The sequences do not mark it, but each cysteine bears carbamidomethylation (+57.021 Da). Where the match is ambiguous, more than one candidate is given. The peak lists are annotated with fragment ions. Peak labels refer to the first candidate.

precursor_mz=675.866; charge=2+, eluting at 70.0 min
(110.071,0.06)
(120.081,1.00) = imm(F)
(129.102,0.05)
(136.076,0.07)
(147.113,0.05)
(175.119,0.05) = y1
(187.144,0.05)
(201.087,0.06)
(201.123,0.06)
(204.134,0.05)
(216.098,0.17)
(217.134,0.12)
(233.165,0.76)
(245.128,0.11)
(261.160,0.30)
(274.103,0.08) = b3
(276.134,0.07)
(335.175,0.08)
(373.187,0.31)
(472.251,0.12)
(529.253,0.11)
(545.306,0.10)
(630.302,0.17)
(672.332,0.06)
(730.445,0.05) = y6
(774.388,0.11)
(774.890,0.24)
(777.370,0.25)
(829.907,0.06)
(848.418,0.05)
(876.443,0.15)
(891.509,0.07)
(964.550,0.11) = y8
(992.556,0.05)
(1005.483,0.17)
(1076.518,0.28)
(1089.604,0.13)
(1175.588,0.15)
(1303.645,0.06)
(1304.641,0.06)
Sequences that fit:
#1 SEGLSFTLIDLR - 90%
Elemental formula: C60H99N15O20; Share of listed intensity explained: 21%; Bonds covered: 4 of 11; Protein: Ferroptosis suppressor protein 1 (aifm2, A0A2U9CEU8); Order not fixed by the main ion series: S1-G3, S5-F6, T7-L11
Likely interfering peptide: FLSQPFQVAEVFTGHMGK (3+), giving y1 147.11, y2 204.13, b2 261.16, y3 335.18, y5 529.25, y6 630.30, y7 777.37, y8 876.44, y9 1005.48, y10 1076.52, y11 1175.59, y12 1303.65

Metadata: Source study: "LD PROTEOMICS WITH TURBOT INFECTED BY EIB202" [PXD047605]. Taxonomy: Scophthalmus maximus. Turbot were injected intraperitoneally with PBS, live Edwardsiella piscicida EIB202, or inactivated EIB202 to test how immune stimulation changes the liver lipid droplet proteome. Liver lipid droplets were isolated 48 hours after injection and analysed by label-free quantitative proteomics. The protease used was trypsin. How were the spectra acquired? On Q Exactive HF, using HCD.